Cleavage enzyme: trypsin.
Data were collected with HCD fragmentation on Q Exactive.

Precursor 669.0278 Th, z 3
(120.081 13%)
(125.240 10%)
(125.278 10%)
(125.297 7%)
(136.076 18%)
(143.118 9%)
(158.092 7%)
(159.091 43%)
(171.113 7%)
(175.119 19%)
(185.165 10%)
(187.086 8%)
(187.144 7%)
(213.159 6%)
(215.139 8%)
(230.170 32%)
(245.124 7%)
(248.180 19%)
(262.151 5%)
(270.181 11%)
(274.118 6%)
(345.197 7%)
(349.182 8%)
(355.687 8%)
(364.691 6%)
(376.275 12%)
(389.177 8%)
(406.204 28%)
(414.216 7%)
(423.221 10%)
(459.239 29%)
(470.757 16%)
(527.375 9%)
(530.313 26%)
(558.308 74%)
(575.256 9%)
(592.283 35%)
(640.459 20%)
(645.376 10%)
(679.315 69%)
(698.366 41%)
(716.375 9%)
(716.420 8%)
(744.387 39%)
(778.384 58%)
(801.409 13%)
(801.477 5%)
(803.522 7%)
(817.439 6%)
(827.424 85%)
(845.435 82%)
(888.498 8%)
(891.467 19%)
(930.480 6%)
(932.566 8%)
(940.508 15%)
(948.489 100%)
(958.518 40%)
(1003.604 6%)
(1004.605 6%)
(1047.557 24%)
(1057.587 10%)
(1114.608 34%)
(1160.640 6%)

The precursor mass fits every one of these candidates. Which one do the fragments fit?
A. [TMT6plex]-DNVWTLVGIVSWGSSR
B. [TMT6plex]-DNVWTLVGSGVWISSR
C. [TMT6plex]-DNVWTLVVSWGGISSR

Final answer: A, [TMT6plex]-DNVWTLVGIVSWGSSR.

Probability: 99%
Peak assignments: y9 (948.489) | b5-H2O (827.424) | b5 (845.435) | b3 (558.308) | y6 (679.315) | y7 (778.384) | imm. W (159.091) | b6 (958.518) | b4 (744.387) | y5 (592.283) | b8 (1114.608) | whole tag (230.170) | b2 (459.239) | y4 (406.204) | a3 (530.313) | y10 (1047.557) | y1 (175.119) | y8 (891.467) | b6-H2O (940.508) | internal-LVG (270.181) | internal-LV-CO (185.165) | b7 (1057.587) | y5-NH3 (575.256) | internal-GI-CO (143.118) | y3 (349.182) | internal-TL (215.139) | y4-NH3 (389.177) | internal-GI (171.113) | internal-TL-CO (187.144) | y1-NH3 (158.092) | y2-NH3 (245.124) | b1 (345.197) | internal-SW (274.118) | a5 (817.439) | y11 (1160.640) | internal-LV (213.159) | y9-H2O (930.480) | y2 (262.151)